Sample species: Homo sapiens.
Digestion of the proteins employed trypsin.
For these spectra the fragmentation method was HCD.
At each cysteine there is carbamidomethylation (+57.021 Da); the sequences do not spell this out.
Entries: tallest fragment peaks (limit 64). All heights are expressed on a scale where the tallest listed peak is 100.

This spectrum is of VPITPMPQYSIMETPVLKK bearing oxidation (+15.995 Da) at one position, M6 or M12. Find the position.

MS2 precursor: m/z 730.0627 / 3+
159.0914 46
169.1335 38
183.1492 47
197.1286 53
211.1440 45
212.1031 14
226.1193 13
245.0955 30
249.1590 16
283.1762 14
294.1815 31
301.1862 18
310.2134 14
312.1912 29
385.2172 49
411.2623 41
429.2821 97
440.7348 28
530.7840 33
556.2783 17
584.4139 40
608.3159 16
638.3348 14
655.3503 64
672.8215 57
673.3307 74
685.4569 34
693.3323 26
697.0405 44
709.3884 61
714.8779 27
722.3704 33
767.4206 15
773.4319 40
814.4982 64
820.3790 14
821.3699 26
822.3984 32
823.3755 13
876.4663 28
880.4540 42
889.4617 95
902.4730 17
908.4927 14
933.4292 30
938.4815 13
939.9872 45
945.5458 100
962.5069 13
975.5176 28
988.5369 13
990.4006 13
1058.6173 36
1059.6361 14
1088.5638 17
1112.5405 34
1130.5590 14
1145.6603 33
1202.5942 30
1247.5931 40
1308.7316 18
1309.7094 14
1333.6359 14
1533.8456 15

The site is M6, and the peptide is written VPITPM[+15.9949]PQYSIMETPVLKK. The ion evidence from b(6) at 655.3503, y(8) at 945.5458 and y(9) at 1058.6173 matches a modified M6 and not a modification on M12.

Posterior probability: 98%
Peak annotations: 169.13 is a(2), 197.13 is b(2), 294.18 is internal PIT-H2O, 310.21 is b(3), 312.19 is internal PIT, 411.26 is b(4), 556.28 is internal PITPM[+15.9949], 584.41 is y(5), 655.35 is b(6), 685.46 is y(6), 697.04 is y(18) 3+, 767.42 is y(13) 2+, 814.50 is y(7), 880.45 is b(8), 889.46 is y(15) 2+, 939.99 is y(16) 2+, 945.55 is y(8), 1058.62 is y(9), 1112.54 is b(10)-H2O, 1130.56 is b(10), 1145.66 is y(10), 1308.73 is y(11), 1533.85 is y(13)